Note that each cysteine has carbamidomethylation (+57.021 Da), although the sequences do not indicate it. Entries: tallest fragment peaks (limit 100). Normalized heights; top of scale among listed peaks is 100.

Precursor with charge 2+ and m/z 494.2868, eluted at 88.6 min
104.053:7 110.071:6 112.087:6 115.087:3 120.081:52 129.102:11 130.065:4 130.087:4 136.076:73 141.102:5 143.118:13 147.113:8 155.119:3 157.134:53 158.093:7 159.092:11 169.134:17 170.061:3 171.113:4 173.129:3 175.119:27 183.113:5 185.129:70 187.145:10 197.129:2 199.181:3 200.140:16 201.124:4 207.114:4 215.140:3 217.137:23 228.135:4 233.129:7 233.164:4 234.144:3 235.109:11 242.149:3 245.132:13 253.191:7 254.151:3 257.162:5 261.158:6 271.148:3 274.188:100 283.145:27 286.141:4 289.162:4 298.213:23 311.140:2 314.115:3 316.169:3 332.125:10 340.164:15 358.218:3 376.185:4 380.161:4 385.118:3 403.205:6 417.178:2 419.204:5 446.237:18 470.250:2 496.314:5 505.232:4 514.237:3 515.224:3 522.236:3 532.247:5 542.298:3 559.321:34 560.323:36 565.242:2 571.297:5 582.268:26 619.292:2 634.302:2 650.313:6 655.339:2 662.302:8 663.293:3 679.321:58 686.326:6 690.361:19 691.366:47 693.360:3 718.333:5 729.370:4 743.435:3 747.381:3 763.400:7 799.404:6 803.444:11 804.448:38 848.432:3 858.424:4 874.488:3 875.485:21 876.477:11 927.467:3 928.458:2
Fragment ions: y2+ = 274.188, b2+ = 185.129, a2+ = 157.134, y5+ = 559.321, y1+ = 175.119, b3+ = 298.213, y6+ = 690.361, y4+ = 446.237, y7+ = 803.444, y1-NH3+ = 158.093, immonium M = 104.053, immonium R-NH3 = 112.087, y2-NH3+ = 257.162, internal-IGD = 286.141, internal-ALM = 316.169, y8+ = 874.488, internal-LMI = 358.218, y5-NH3+ = 542.298, internal-MIGD = 417.178
Leading candidate: LALMIGDVR
P(correct): 99%
Calculated monoisotopic mass: 986.5583 Da | Precursor error: +0.8 ppm | Share of listed intensity explained: 34% | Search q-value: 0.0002

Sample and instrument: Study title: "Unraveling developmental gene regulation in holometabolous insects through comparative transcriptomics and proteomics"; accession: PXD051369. Origin (species): Bombyx mori. Recorded for this sample: material: whole animal; time: egg, freshly laid (white); stage: egg. Enzymatic digestion was performed using trypsin. Which instrument and fragmentation? Orbitrap Exploris 480 and HCD.